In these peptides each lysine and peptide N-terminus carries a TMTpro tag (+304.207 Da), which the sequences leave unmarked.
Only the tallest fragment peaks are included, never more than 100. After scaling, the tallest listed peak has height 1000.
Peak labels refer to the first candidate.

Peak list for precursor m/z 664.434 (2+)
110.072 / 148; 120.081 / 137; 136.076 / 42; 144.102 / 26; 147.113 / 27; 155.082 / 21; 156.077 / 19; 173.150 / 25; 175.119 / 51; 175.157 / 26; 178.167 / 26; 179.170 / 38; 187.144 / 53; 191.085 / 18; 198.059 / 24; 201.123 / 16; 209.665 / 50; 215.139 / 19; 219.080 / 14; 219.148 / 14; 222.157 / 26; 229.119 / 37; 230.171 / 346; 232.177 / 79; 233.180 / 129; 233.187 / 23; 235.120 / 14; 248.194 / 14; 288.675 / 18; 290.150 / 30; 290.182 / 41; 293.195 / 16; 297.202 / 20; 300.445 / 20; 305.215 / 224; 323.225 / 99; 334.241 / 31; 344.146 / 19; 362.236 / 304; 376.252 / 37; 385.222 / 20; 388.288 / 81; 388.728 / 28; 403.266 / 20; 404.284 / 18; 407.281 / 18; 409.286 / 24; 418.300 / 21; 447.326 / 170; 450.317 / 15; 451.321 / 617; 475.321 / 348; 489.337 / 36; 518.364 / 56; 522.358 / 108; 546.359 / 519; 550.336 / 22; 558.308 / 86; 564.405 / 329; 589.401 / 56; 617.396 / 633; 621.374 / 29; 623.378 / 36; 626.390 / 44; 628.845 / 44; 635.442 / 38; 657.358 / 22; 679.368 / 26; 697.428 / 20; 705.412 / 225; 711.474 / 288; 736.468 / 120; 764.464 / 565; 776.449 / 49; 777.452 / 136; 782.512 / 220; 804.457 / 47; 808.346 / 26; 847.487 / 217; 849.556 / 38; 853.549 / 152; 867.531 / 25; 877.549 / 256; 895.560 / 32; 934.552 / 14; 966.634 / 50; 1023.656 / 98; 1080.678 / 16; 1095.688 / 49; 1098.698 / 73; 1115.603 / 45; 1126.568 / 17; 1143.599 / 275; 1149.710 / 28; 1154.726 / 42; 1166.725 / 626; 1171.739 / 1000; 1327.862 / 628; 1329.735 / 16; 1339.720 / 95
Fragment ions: 451.321: y1, 564.405: y2, 711.474: y3, 782.512: y4, 853.549: y5, 966.634: y6, 362.236: b1, 475.321: b2, 546.359: b3, 617.396: b4, 764.464: b5, 877.549: b6, 334.241: a1, 447.326: a2, 518.364: a3, 589.401: a4, 736.468: a5, 849.556: a6, 1327.862: precursor, 290.150: AAF internal, 120.081: imm F, 305.215: tag ion
Putative IDs:
* GLAAFLK - 99%
Mods: only the fixed ones
Formula: C51[13C]14H108N10[15N]4O14
Monoisotopic mass: 1326.8521 Da
Protein match: Splicing factor 3B subunit 1 (SF3B1, O75533)
Location: 742-748

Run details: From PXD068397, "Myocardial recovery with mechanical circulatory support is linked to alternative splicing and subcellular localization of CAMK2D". The origin of the sample is Homo sapiens. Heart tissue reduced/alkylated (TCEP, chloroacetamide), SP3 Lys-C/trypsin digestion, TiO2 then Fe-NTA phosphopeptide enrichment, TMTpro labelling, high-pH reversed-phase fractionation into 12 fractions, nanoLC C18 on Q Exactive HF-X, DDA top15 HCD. The protease here was trypsin. Mass spectrometer used: Q Exactive HF-X. Fragment m/z values are singly charged equivalents where a charge could be assigned, and as recorded otherwise.